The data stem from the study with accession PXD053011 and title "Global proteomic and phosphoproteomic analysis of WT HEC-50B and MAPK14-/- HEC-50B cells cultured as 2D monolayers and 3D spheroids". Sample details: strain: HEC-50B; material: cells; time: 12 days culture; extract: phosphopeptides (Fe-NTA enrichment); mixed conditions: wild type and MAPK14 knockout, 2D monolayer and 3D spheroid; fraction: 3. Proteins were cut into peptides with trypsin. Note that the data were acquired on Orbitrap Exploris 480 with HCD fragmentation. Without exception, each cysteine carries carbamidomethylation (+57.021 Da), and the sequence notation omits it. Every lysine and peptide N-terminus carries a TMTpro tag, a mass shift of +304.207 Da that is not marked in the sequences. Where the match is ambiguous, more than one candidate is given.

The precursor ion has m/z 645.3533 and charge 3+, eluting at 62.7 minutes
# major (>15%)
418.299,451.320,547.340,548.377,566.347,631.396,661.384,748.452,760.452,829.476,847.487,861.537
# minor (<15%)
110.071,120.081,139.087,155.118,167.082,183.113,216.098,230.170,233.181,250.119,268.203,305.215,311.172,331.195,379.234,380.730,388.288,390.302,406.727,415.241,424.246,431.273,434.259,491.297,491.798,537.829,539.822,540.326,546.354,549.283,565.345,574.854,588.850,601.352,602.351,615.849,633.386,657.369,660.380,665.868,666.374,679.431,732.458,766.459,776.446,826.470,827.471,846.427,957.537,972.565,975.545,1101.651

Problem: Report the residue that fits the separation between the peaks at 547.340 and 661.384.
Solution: Between the peaks lies a gap of 114.044, matching asparagine (N), for which the residue mass is 114.043.

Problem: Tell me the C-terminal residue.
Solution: Residue: lysine (K).

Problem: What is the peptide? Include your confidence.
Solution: LENVSQLS[Phospho]LDK (very strong, 99%)

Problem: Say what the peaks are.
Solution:
- y1 +K, 451.320
- y2 +D, 566.347
- y3 +L, 679.431
- y4 +S[Phospho], 846.427
- b1 +L, 418.299
- b2 +E, 547.340
- b3 +N, 661.384
- b4 +V, 760.452
- b5 +S, 847.487
- b6 +Q, 975.545
- y4-H3PO4, 748.452
- y5-H3PO4, 861.537
- y5-H3PO4++, 431.273
- b5-H2O, 829.476
- b6-H2O, 957.537
- a1, 390.302
- a3, 633.386
- a4, 732.458
- internal SQ, 216.098
- tag ion, 305.215

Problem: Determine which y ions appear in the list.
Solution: y1, y2, y3 and y4.

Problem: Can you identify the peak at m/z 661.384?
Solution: m/z 661.384 is b3: the first 3 residues (LEN), charge 1+.

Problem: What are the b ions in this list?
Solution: b1, b2, b3, b4, b5 and b6.